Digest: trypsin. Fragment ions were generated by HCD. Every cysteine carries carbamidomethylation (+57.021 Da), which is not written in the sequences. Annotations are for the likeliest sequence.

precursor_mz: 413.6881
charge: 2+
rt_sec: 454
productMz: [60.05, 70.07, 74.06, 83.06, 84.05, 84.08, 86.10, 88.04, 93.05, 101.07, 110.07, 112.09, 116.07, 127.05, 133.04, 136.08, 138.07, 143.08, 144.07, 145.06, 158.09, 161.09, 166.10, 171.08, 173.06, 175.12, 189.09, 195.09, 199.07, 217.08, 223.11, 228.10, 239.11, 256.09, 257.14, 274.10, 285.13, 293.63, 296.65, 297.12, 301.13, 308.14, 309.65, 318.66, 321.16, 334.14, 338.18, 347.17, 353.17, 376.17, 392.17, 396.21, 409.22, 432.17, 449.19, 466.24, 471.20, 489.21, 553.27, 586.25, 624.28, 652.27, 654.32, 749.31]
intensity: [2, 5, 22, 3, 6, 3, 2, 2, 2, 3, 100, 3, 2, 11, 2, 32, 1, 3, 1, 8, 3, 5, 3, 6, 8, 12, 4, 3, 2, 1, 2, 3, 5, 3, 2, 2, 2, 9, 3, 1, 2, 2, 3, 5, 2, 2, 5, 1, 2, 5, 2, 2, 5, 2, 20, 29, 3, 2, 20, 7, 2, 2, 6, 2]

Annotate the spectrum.
S immonium = 60.05 | T immonium = 74.06 | D immonium = 88.04 | R-NH3 immonium = 112.09 | Y immonium = 136.08 | a2+ = 145.06 | y1-NH3+ = 158.09 | b2+ = 173.06 | y1+ = 175.12 | b3-H2O+ = 256.09 | b3+ = 274.10 | y6-H2O++ = 318.66 | y2-NH3+ = 321.16 | y2+ = 338.18 | y7-H2O++ = 376.17 | y3+ = 409.22 | y4+ = 466.24 | y5+ = 553.27 | y6+ = 654.32

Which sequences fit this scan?
1. GDTSGAYR (very high, 99%)

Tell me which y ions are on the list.
y1, y2, y3, y4, y5 and y6.

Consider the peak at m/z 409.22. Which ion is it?
At m/z 409.22 the ion is y3+, which denotes the last 3 residues (AYR), charge 1+.